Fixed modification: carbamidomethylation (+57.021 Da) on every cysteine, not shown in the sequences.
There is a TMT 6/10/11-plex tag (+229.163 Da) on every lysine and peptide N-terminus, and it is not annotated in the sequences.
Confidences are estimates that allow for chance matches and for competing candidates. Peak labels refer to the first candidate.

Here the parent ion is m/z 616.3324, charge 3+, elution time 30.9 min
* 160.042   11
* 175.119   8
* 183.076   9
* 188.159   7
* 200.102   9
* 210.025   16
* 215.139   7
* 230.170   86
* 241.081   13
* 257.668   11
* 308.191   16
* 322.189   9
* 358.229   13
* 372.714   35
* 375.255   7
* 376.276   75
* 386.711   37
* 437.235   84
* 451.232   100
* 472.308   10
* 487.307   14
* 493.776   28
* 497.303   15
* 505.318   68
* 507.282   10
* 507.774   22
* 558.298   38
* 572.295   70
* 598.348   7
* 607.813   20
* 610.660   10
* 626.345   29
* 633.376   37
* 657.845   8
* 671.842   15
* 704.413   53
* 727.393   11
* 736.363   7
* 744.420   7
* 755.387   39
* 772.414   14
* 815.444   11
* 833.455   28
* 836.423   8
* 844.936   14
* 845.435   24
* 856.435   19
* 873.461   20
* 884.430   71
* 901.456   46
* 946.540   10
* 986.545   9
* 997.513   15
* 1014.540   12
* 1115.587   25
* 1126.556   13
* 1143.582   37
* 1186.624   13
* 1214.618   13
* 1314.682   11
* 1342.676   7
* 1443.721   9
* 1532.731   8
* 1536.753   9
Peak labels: 376.276 -> y1; 505.318 -> y2; 633.376 -> y3; 704.413 -> y4; 833.455 -> y5; 946.540 -> y6; 358.229 -> b1; 257.668 -> b2++; 322.189 -> b3++; 772.414 -> b4; 386.711 -> b4++; 901.456 -> b5; 451.232 -> b5++; 1014.540 -> b6; 507.774 -> b6++; 1143.582 -> b7; 572.295 -> b7++; 1214.618 -> b8; 607.813 -> b8++; 1342.676 -> b9; 671.842 -> b9++; 736.363 -> b10++; 487.307 -> y2-H2O; 815.444 -> y5-H2O; 1186.624 -> y8-H2O; 497.303 -> b2-NH3; 626.345 -> b3-NH3; 755.387 -> b4-NH3; 884.430 -> b5-NH3; 997.513 -> b6-NH3; 1126.556 -> b7-NH3; 744.420 -> a4; 873.461 -> a5; 986.545 -> a6; 1115.587 -> a7; 1314.682 -> a9; 610.660 -> parent-NH3+++; 200.102 -> int. AQ; 230.170 -> tag ion
Putative IDs:
1) QREEEIEAQEK, secure
Molecular formula: C72[13C]8H133N19[15N]2O28
Backbone bonds with an ion: 10 of 10
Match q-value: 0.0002
Order not shown by the fragments: none

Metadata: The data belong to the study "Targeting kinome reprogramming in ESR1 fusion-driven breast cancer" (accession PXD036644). Species listed for the study: Homo sapiens and Mus musculus. Experimental condition: material: patient-derived xenograft tumor; clinical group: ER-positive breast cancer; fraction: 04. Proteins were subjected to digestion with trypsin. Tandem mass spectra were obtained on LTQ Orbitrap by means of HCD fragmentation.